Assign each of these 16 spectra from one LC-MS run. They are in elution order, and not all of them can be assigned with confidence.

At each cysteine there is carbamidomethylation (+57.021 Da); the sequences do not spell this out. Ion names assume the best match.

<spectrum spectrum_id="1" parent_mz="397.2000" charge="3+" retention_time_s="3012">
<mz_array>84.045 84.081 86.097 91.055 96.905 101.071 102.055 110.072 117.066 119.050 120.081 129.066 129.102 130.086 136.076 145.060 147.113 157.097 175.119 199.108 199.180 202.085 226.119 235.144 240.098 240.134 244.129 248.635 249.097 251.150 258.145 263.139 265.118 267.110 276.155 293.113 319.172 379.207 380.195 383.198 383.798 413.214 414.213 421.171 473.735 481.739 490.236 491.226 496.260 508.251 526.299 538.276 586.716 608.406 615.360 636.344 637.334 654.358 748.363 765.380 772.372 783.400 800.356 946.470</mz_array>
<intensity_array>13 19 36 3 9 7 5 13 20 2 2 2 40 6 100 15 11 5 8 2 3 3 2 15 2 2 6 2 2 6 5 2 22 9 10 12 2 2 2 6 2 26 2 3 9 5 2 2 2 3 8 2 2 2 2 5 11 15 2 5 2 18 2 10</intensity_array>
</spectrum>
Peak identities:
147.113 → y1
276.155 → y2
413.214 → y3
526.299 → y4
654.358 → y5
783.400 → y6
946.470 → y7
473.735 → y7(2+)
145.060 → b2
244.129 → b3
129.102 → y1-H2O
130.086 → y1-NH3
258.145 → y2-H2O
636.344 → y5-H2O
637.334 → y5-NH3
319.172 → y5-NH3(2+)
383.198 → y6-H2O(2+)
226.119 → b3-H2O
117.066 → a2
157.097 → internal GV
235.144 → internal VY-CO
249.097 → internal HE-H2O
251.150 → internal LH
263.139 → internal VY
265.118 → internal YE-CO
267.110 → internal HE
293.113 → internal YE
379.207 → internal QLH
380.195 → internal LHE
421.171 → internal YEQ
508.251 → internal EQLH
84.045 → immonium E-H2O
84.081 → immonium K-NH3
86.097 → immonium L/I
101.071 → immonium Q
102.055 → immonium E
110.072 → immonium H
136.076 → immonium Y
Suggested sequence: SGVYEQLHEK, probability 99%
Modified residues: none
Measured neutral mass: 1188.578 Da

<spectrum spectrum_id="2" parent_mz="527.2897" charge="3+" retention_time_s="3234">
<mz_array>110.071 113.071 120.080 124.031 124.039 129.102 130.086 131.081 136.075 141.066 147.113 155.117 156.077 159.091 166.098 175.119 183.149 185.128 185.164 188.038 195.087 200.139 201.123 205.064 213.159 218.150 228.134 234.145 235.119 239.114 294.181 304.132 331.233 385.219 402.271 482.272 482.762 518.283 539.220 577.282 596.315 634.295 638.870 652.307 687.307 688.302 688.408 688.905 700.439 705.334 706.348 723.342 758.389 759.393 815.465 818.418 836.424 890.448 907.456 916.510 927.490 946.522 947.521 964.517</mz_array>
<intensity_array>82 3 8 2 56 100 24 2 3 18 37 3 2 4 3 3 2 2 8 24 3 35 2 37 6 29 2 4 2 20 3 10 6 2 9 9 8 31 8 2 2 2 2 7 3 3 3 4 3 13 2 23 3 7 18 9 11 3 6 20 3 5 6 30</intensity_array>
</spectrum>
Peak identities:
147.113 → y1
385.219 → y3
482.272 → y4
596.315 → y5
964.517 → y9
482.762 → y9(2+)
638.870 → y12(2+)
688.408 → y13(2+)
205.064 → b2
304.132 → b3
129.102 → y1-H2O
130.086 → y1-NH3
141.066 → b2-CH4SO
110.071 → immonium H
688.905 → y13(2+) 13C
Suggested sequence: GM[+15.9949]VLAKPGTINPHTK, probability 90%
Modified residues: oxidation on M2
Measured neutral mass: 1578.847 Da

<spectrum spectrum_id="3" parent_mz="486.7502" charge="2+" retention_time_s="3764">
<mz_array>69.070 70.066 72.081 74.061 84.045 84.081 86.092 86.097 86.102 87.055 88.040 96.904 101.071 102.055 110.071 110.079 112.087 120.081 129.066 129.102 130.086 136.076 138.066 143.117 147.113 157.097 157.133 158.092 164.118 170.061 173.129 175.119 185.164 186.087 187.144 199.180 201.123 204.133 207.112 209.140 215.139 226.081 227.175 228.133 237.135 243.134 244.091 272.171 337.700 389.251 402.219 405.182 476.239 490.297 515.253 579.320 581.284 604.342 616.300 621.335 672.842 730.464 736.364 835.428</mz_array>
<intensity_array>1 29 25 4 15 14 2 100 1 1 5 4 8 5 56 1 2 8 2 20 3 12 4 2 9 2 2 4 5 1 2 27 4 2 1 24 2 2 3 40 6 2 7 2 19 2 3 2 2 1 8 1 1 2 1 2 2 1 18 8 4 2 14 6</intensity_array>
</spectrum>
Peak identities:
175.119 → y1
389.251 → y3
490.297 → y4
621.335 → y5
736.364 → y6
835.428 → y7
237.135 → b2
158.092 → y1-NH3
209.140 → a2
187.144 → internal TL-CO
215.139 → internal TL
72.081 → immonium V
74.061 → immonium T
86.097 → immonium L/I
88.040 → immonium D
110.071 → immonium H
112.087 → immonium R-NH3
Suggested sequence: HVDMTLTR, probability 99%
Modified residues: none
Measured neutral mass: 971.486 Da

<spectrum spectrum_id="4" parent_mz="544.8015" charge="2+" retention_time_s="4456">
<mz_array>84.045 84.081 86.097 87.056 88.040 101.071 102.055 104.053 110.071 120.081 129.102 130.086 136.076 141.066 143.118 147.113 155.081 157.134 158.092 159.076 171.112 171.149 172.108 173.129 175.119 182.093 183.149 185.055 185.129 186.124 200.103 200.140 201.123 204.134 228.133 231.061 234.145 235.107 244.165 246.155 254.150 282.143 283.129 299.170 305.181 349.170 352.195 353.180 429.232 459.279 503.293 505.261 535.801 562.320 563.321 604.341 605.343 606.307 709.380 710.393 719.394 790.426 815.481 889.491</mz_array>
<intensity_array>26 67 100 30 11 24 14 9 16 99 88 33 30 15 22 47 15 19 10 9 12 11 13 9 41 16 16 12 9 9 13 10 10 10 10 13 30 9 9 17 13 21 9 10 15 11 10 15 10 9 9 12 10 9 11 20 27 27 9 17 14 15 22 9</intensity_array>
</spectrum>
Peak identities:
147.113 → y1
234.145 → y2
349.170 → y3
505.261 → y5
606.307 → y6
719.394 → y7
790.426 → y8
889.491 → y9
200.103 → b2
299.170 → b3
129.102 → y1-H2O
130.086 → y1-NH3
182.093 → b2-H2O
282.143 → b3-NH3
352.195 → b4-H2O
353.180 → b4-NH3
101.071 → a1
172.108 → a2
535.801 → precursor-H2O(2+)
84.045 → immonium Q-NH3
84.081 → immonium K-NH3
86.097 → immonium L/I
88.040 → immonium D
Suggested sequence: QAVAITGVDSK, probability 99%
Modified residues: none
Measured neutral mass: 1087.588 Da

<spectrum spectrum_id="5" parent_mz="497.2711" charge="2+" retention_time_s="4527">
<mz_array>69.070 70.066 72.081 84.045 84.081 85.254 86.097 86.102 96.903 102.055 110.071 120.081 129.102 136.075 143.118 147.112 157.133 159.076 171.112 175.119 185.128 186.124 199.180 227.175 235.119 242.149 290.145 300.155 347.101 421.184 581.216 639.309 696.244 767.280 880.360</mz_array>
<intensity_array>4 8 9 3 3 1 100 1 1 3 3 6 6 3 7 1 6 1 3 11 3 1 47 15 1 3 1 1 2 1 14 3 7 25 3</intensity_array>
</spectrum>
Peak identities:
175.119 → y1
639.309 → y5
171.112 → b2
242.149 → b3
143.118 → a2
157.133 → internal AI-CO
185.128 → internal AI
72.081 → immonium V
84.045 → immonium E-H2O
86.097 → immonium L/I
102.055 → immonium E
136.075 → immonium Y
Suggested sequence: AVAIAYETR, probability 65% / AVALAYETR, probability 30%
Mass alone cannot separate the I and L versions.
Measured neutral mass: 992.528 Da
Another precursor seems to contribute: ILADCMDR/2 at m/z 497.23, with b2 227.175, y2 290.145, y3 421.184, y4 581.216, y5 696.244, y6 767.280, y7 880.360

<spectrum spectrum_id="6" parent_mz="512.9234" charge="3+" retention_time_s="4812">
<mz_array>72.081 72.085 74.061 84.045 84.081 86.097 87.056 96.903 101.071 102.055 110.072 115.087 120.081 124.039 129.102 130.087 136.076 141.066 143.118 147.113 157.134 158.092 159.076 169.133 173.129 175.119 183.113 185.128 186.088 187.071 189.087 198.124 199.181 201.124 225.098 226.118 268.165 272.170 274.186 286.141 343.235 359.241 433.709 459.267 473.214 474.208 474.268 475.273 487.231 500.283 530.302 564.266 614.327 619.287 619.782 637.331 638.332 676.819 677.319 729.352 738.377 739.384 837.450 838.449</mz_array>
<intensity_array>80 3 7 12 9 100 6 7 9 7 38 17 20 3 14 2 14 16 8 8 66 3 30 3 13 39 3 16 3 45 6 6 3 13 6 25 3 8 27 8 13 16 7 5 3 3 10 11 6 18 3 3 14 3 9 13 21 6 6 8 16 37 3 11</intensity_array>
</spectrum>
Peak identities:
175.119 → y1
274.186 → y2
500.283 → y4
614.327 → y5
729.352 → y6
433.709 → y7(2+)
564.266 → y9(2+)
676.819 → y11(2+)
185.128 → b2
158.092 → y1-NH3
619.287 → y10-H2O(2+)
619.782 → y10-NH3(2+)
157.134 → a2
198.124 → internal PQ-CO
226.118 → internal PQ
487.231 → internal PQFN
72.081 → immonium V
84.045 → immonium E-H2O
86.097 → immonium L/I
87.056 → immonium N
101.071 → immonium Q
102.055 → immonium E
110.072 → immonium H
120.081 → immonium F
677.319 → y11(2+) 13C
Suggested sequence: ALPQFNHDNPEVR, probability 99%
Modified residues: none
Measured neutral mass: 1535.748 Da

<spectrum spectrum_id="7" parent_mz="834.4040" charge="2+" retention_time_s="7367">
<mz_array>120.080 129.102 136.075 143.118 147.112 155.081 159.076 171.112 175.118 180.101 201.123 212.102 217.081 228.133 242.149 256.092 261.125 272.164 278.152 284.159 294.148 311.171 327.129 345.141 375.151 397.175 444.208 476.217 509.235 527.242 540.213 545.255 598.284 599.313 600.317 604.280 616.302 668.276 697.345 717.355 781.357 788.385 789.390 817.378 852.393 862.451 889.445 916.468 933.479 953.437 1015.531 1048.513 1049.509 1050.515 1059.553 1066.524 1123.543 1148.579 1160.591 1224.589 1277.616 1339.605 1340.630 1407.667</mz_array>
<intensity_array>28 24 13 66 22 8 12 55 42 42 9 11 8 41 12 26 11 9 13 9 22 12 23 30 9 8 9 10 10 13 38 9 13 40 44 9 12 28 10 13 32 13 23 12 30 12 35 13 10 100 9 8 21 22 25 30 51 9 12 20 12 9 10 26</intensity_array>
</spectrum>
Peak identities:
147.112 → y1
278.152 → y2
540.213 → y4
668.276 → y5
781.357 → y6
852.393 → y7
953.437 → y8
1066.524 → y9
1123.543 → y10
1224.589 → y11
171.112 → b2
228.133 → b3
444.208 → b5
545.255 → b6
129.102 → y1-H2O
261.125 → y2-NH3
476.217 → y4-CH4SO
717.355 → y6-CH4SO
889.445 → y8-CH4SO
1048.513 → y9-H2O
1059.553 → y10-CH4SO
1160.591 → y11-CH4SO
604.280 → y11-NH3(2+)
311.171 → b4-H2O
527.242 → b6-H2O
697.345 → b8-H2O
143.118 → a2
159.076 → internal GT
217.081 → internal TD
242.149 → internal LQ
345.141 → internal AGTD
375.151 → internal GTDT
Suggested sequence: VAGTDTGITALQM[+15.9949]DMK, probability 60% / VAGTDTGITALQMDM[+15.9949]K, probability 35%
The doubt is over which residue is modified.
Measured neutral mass: 1666.793 Da

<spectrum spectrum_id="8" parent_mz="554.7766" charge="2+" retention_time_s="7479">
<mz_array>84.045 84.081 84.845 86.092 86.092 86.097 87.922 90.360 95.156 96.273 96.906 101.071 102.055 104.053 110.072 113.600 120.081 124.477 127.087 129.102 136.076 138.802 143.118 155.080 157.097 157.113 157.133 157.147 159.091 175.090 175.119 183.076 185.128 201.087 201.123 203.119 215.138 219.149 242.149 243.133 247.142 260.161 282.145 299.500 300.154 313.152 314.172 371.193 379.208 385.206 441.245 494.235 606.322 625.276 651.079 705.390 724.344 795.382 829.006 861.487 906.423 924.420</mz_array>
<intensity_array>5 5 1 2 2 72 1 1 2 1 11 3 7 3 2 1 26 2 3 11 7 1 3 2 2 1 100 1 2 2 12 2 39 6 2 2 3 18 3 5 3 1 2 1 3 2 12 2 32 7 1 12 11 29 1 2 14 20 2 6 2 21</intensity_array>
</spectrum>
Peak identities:
175.119 → y1
379.208 → y3
494.235 → y4
625.276 → y5
724.344 → y6
795.382 → y7
924.420 → y8
185.128 → b2
314.172 → b3
385.206 → b4
157.133 → a2
183.076 → internal EA-H2O
201.087 → internal EA
215.138 → internal IE-CO
243.133 → internal IE
282.145 → internal EAV-H2O
300.154 → internal EAV
84.045 → immonium E-H2O
86.097 → immonium L/I
102.055 → immonium E
104.053 → immonium M
120.081 → immonium F
Suggested sequence: AIEAVMDGFR, probability 99%
Modified residues: none
Measured neutral mass: 1107.539 Da

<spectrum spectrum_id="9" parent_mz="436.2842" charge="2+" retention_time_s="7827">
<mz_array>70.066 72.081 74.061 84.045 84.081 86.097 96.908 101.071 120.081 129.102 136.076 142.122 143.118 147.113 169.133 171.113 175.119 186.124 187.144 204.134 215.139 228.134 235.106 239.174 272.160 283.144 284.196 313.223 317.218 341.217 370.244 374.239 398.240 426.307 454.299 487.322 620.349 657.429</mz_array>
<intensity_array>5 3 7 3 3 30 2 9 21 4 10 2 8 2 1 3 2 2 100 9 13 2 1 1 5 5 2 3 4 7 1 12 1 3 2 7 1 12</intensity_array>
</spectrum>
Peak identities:
147.113 → y1
204.134 → y2
317.218 → y3
374.239 → y4
487.322 → y5
657.429 → y7
215.139 → b2
272.160 → b3
129.102 → y1-H2O
186.124 → y2-H2O
74.061 → a1
187.144 → a2
143.118 → internal LG-CO
171.113 → internal LG
228.134 → internal GLG
284.196 → internal LGL
341.217 → internal GLIG
84.081 → immonium K-NH3
86.097 → immonium L/I
Suggested sequence: TLGLIGLGK, probability 90% / TLGIIGLGK, probability 10%
Mass alone cannot separate the I and L versions.
Modified residues: none
Measured neutral mass: 870.554 Da

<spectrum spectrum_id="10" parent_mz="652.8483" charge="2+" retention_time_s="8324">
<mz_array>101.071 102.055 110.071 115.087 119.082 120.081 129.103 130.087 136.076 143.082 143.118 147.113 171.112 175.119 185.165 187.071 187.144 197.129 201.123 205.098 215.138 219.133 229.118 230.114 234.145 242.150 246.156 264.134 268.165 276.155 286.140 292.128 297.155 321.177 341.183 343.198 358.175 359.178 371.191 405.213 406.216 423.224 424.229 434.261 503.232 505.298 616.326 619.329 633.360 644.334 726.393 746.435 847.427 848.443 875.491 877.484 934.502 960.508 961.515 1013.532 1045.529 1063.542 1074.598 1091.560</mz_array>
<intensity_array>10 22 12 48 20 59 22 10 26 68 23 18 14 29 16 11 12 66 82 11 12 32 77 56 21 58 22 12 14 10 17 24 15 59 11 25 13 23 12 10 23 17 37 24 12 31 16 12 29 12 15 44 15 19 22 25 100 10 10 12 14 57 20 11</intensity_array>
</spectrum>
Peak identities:
147.113 → y1
234.145 → y2
321.177 → y3
434.261 → y4
505.298 → y5
633.360 → y6
746.435 → y7
877.484 → y8
934.502 → y9
1063.542 → y10
143.082 → b2
242.150 → b3
371.191 → b4
129.103 → y1-H2O
130.087 → y1-NH3
616.326 → y6-NH3
1045.529 → y10-H2O
115.087 → a2
343.198 → a4
644.334 → precursor-NH3(2+)
286.140 → internal VEG
101.071 → immonium Q
102.055 → immonium E
Suggested sequence: AAVEGMLQALSSK, probability 99%
Modified residues: none
Measured neutral mass: 1303.682 Da

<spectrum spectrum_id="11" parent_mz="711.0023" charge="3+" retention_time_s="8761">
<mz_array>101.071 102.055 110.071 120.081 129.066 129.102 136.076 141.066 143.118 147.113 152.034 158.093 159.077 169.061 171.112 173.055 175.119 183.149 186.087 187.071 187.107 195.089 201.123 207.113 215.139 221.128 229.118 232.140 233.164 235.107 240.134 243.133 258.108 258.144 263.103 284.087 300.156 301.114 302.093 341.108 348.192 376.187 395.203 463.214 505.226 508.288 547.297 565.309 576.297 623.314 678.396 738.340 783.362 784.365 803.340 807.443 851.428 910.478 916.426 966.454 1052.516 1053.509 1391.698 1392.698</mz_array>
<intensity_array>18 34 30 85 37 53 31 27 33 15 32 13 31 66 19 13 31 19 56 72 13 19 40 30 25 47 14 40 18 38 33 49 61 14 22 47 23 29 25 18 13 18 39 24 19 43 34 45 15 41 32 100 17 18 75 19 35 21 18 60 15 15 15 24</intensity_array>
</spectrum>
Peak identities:
175.119 → y1
232.140 → y2
395.203 → y3
508.288 → y4
623.314 → y5
738.340 → y6
851.428 → y7
966.454 → y8
195.089 → b2
565.309 → b6
678.396 → b7
807.443 → b8
158.093 → y1-NH3
547.297 → b6-H2O
300.156 → internal LEG
102.055 → immonium E
110.071 → immonium H
136.076 → immonium Y
Suggested sequence: GHGLTVLEGDGEDIDDLYGR, probability 99%
Modified residues: none
Measured neutral mass: 2129.985 Da

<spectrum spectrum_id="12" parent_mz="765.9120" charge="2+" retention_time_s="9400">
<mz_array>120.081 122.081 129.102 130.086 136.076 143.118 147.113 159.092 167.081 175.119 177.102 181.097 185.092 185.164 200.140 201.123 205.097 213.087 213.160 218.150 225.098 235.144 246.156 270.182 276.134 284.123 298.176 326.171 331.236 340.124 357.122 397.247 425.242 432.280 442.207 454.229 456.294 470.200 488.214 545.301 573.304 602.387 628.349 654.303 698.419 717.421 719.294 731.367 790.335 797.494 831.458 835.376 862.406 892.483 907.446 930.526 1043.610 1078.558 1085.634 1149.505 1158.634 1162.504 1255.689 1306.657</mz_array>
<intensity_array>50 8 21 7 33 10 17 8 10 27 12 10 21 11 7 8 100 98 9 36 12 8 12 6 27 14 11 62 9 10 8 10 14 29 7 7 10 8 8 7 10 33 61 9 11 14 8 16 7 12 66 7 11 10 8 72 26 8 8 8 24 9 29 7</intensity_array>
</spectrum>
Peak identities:
147.113 → y1
218.150 → y2
331.236 → y3
432.280 → y4
602.387 → y6
717.421 → y7
831.458 → y8
930.526 → y9
1043.610 → y10
1158.634 → y11
1255.689 → y12
628.349 → y12(2+)
205.097 → b2
276.134 → b3
488.214 → b5
129.102 → y1-H2O
130.086 → y1-NH3
200.140 → y2-H2O
201.123 → y2-NH3
470.200 → b5-H2O
177.102 → a2
185.092 → internal PD-CO
185.164 → internal IV-CO
213.087 → internal PD
213.160 → internal IV
284.123 → internal APD
326.171 → internal PDI
425.242 → internal PDIV
120.081 → immonium F
Suggested sequence: FGAPDIVNDGITIAK, probability 99%
Modified residues: none
Measured neutral mass: 1529.809 Da

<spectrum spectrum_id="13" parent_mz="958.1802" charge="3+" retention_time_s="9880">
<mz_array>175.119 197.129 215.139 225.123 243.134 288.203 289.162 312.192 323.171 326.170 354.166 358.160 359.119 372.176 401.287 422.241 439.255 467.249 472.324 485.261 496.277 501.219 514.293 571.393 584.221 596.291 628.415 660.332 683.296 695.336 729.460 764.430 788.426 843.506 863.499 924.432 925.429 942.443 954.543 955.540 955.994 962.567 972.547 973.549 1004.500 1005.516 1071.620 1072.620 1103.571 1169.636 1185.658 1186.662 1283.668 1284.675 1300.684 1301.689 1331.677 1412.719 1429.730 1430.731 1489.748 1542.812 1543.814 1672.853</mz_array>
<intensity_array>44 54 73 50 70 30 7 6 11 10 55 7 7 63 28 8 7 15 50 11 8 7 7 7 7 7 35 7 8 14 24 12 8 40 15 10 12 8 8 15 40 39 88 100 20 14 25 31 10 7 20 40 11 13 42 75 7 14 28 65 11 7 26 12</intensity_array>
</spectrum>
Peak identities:
175.119 → y1
289.162 → y3
660.332 → y6
788.426 → y7
1004.500 → y9
1103.571 → y10
1331.677 → y12
1489.748 → y14
955.994 → y18(2+)
764.430 → b7
863.499 → b8
962.567 → b9
496.277 → b5-H2O
Suggested sequence: AEITVLHVVPPQVSADLVSEKLEEGGR, probability 90%
Modified residues: none
Measured neutral mass: 2871.519 Da

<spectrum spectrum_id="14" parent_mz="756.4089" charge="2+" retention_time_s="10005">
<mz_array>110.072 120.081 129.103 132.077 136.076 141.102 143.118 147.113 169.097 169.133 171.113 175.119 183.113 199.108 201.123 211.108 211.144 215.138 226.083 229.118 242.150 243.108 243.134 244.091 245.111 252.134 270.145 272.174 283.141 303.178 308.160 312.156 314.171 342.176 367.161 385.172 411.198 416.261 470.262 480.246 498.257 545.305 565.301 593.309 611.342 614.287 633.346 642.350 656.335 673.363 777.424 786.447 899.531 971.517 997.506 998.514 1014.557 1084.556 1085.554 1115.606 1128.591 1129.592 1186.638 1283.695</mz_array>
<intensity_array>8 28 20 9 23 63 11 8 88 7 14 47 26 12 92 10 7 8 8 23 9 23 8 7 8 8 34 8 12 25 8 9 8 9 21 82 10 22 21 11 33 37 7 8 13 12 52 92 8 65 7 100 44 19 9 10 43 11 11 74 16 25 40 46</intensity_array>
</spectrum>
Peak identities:
175.119 → y1
303.178 → y2
416.261 → y3
545.305 → y4
673.363 → y5
786.447 → y6
899.531 → y7
1014.557 → y8
1115.606 → y9
1186.638 → y10
1283.695 → y11
642.350 → y11(2+)
229.118 → b2
498.257 → b5
656.335 → y5-NH3
633.346 → y11-H2O(2+)
211.108 → b2-H2O
308.160 → b3-H2O
480.246 → b5-H2O
201.123 → a2
470.262 → a5
141.102 → internal PA-CO
169.097 → internal PA
215.138 → internal EL-CO
242.150 → internal LQ
243.134 → internal EL
252.134 → internal PAT-H2O
270.145 → internal PAT
385.172 → internal PATD
611.342 → internal PATDIL
Suggested sequence: EVPATDILQELQR, probability 99%
Modified residues: none
Measured neutral mass: 1510.803 Da

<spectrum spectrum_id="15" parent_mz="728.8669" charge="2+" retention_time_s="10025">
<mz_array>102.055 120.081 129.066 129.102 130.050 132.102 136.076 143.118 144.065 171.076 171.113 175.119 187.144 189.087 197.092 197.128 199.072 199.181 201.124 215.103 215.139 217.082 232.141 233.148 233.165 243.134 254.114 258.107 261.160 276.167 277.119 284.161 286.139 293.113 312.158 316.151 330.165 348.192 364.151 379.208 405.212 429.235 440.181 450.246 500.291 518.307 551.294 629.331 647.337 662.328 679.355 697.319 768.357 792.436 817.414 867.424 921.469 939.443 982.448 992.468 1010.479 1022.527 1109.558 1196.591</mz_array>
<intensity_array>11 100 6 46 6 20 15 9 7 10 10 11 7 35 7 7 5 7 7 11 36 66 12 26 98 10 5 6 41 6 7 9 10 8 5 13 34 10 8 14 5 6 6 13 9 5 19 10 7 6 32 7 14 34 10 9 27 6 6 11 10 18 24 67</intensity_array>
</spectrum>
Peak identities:
132.102 → y1
233.148 → y2
243.134 → b2
647.337 → b5
939.443 → b7
1010.479 → b8
1109.558 → b9
330.165 → y3-H2O
429.235 → y4-H2O
1196.591 → y10-H2O
500.291 → b4-H2O
629.331 → b5-H2O
992.468 → b8-H2O
102.055 → a1
215.139 → a2
286.139 → internal AVD
316.151 → internal VDT
364.151 → internal YEA
405.212 → internal KFE
440.181 → internal FEY
120.081 → immonium F
136.076 → immonium Y
Suggested sequence: EIKFEYEAVDTL, probability 99%
Modified residues: none
Measured neutral mass: 1455.719 Da
Another precursor seems to contribute: FLSSTEIQTAFGR/2 at m/z 728.87, with y1 175.119, y2 232.141, b2 261.160, b3 348.192, y3 379.208, y4 450.246, y5 551.294, y6 679.355, y7 792.436, y9 1022.527

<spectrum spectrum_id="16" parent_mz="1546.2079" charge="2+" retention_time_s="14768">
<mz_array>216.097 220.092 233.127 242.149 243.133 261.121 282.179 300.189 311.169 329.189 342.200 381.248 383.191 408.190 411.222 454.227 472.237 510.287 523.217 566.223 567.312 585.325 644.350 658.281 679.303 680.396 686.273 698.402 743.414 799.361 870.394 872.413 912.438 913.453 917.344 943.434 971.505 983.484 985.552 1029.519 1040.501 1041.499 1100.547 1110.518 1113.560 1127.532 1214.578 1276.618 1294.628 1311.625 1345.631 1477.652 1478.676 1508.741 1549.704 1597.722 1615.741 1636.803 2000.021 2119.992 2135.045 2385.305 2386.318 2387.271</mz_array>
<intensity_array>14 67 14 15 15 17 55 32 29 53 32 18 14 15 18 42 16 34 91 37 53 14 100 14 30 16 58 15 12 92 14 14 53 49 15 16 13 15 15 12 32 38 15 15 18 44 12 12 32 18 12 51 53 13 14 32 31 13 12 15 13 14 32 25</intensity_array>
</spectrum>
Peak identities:
220.092 → y2
566.223 → y5
679.303 → y6
1477.652 → y12
472.237 → b5
585.325 → b6
698.402 → b7
1214.578 → b12
383.191 → b4-H2O
454.227 → b5-H2O
567.312 → b6-H2O
680.396 → b7-H2O
1597.722 → b16-NH3
408.190 → internal PYF
523.217 → internal PYFD
686.273 → internal PYFDY
799.361 → internal PYFDYI
Suggested sequence: EASIALLSNEDAEEAAPYFDYIIQSMSN, probability 90%
Modified residues: none
Measured neutral mass: 3090.401 Da

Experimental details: Conditions of this sample: organism: cyanobacterial consortium (Candidatus Phormidium alkaliphilum with heterotrophic bacteria); material: cell pellet; treatment: 13C-bicarbonate (2% 13C); setting: stirred photobioreactor, 16:8 h light:dark. For digestion, trypsin was used. Instrument: Q Exactive (fragmentation by HCD).